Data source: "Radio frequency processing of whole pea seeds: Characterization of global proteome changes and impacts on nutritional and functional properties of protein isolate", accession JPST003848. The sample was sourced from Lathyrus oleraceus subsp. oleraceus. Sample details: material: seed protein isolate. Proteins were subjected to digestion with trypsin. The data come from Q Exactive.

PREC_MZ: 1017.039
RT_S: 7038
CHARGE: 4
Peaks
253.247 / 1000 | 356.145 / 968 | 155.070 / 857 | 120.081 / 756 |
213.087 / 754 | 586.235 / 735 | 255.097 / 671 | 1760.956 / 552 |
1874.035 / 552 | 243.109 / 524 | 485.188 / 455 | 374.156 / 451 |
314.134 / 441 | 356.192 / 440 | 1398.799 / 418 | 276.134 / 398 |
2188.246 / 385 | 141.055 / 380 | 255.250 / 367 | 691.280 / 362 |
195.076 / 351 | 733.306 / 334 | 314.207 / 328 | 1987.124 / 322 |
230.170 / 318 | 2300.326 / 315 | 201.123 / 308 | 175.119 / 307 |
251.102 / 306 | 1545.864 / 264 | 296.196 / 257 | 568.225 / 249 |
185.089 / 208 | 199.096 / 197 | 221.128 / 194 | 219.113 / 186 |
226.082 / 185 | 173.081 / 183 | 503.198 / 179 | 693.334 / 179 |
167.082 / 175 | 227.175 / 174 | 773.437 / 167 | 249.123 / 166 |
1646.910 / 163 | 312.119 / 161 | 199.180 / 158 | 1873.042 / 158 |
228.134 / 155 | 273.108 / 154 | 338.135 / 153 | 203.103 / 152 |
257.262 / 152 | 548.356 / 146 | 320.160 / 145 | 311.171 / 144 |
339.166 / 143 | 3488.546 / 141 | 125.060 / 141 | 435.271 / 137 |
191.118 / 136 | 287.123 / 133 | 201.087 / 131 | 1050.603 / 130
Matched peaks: imm. F = 120.081 | y1 = 175.119 | int. FA-CO = 191.118 | int. LL-CO = 199.180 | int. AE = 201.087 | int. LS = 201.123 | int. FA = 219.113 | int. TF-CO = 221.128 | int. LL = 227.175 | int. IN = 228.134 | intact tag = 230.170 | int. NQ = 243.109 | int. TF = 249.123 | int. YS = 251.102 | b2-H2O = 255.097 | b2 = 273.108 | int. FQ = 276.134 | int. LLS-H2O = 296.196 | int. LLS = 314.207 | int. TFA = 320.160 | b3-H2O = 356.145 | int. INQ = 356.192 | b3 = 374.156 | y3 = 435.271 | b4-H2O = 485.188 | b4 = 503.198 | y4 = 548.356 | b5-H2O = 586.235 | b6-H2O = 733.306 | y10++ = 773.437 | y15++ = 1050.603 | y9 = 1398.799 | y10 = 1545.864 | y11 = 1646.910 | y12 = 1760.956 | y13 = 1874.035 | y14 = 1987.124 | y17 = 2300.326
ID: [+42.0106]-TETETFAFQAEINQLLSLIINTFYSNK[+229.1629]EIFLR
How sure: 90%
Not ruled out: nothing close
Formula: C185[13C]4H291N42[15N]O56; Backbone bonds with an ion: 14 of 31; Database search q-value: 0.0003; Protein: Histidine kinase/HSP90-like ATPase domain-containing protein (KIW84_054678, A0A9D5AIS4); Protein positions: 2-33; Measured neutral mass: 4064.127 Da; Residues whose order the peaks leave open: T1-E2, T5-L15, L16-S17, Y24-E28, F30-L31